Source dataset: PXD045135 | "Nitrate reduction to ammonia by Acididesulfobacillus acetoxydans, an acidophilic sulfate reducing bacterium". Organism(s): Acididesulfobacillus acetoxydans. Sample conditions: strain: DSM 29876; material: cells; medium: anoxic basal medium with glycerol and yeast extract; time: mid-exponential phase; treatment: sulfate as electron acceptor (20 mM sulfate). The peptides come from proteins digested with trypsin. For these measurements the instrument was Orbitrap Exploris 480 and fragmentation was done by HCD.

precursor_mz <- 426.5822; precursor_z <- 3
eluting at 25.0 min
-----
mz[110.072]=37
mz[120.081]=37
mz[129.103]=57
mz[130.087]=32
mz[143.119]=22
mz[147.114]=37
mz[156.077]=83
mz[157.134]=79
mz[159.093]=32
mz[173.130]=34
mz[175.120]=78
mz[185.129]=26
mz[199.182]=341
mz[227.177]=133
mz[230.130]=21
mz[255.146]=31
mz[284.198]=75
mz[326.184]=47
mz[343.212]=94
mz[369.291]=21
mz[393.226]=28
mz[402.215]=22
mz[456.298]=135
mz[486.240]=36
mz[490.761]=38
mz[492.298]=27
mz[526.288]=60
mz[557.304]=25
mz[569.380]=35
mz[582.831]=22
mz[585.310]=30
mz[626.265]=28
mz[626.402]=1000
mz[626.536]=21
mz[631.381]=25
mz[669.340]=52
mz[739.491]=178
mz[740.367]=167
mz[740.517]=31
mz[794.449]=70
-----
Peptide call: LLAWYKNELK, 0.99
PTMs: none; Chemical formula: C62H96N14O15; Theoretical neutral mass: 1276.7180 Da; Intensity explained: 26%; Bond coverage: 6 of 9; Species: Acididesulfobacillus acetoxydans
Fragment annotation:
129.10 → y1-H2O
130.09 → y1-NH3
147.11 → y1
159.09 → imm(W)
199.18 → a2
227.18 → b2
490.76 → y7++
526.29 → y8++
557.30 → b9-H2O++
582.83 → y9++
631.38 → y5
794.45 → y6
Further peaks fit a co-eluting peptide: ILGIIPAR [z=2] - y1 175.12, b3 284.20, y3 343.21, y4 456.30, y5 569.38, y6 626.40, y7 739.49